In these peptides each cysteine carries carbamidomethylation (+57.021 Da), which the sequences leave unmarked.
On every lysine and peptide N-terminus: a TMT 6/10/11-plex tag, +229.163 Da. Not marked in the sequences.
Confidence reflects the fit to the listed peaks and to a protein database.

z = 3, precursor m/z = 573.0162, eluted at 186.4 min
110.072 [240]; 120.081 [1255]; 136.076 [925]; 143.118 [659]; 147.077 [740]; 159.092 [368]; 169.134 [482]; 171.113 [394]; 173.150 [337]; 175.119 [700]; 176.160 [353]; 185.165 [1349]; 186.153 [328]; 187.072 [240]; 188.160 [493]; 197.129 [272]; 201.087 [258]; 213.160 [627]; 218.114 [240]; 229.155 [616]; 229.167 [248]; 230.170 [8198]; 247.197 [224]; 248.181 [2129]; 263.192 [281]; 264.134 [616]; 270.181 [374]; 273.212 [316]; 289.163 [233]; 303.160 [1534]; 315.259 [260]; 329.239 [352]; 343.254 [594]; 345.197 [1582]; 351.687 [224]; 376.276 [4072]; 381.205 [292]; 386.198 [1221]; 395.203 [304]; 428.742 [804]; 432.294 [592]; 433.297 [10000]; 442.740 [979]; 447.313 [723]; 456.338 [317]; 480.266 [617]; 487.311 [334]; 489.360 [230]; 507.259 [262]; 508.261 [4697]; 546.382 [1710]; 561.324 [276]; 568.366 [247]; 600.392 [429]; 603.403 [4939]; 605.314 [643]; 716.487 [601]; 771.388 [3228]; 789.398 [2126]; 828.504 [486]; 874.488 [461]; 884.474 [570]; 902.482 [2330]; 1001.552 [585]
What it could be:
1. DYPPSIVLGIGK, secure
Modifications: only the fixed ones
Elemental formula: C75[13C]8H135N15[15N]2O21
Calculated monoisotopic mass: 1716.0228 Da
Mass error: +2.3 ppm
Share of listed intensity explained: 70%
Cleavages seen: 10 of 11
Source protein: Uncharacterized protein (EMIHUDRAFT_465301, R1BKA6)
Organism: Emiliania huxleyi
Observed mass: 1716.027 Da
Residues whose order the peaks leave open: P4-S5
Fragment ions:
  376.276 y1
  433.297 y2
  546.382 y3
  603.403 y4
  716.487 y5
  345.197 b1
  508.261 b2
  605.314 b3
  789.398 b5
  902.482 b6
  1001.552 b7
  771.388 b5-H2O
  884.474 b6-H2O
  480.266 a2
  874.488 a6
  143.118 int. LG-CO
  171.113 int. LG
  185.165 int. IV-CO
  213.160 int. IV
  270.181 int. VLG
  136.076 Imm-Y
  230.170 cleaved tag

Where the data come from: Biological source: Emiliania huxleyi. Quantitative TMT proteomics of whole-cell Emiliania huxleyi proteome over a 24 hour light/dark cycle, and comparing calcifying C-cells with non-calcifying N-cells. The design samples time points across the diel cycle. Digestion of the proteins employed trypsin. How were the spectra acquired? On Q Exactive HF, using HCD.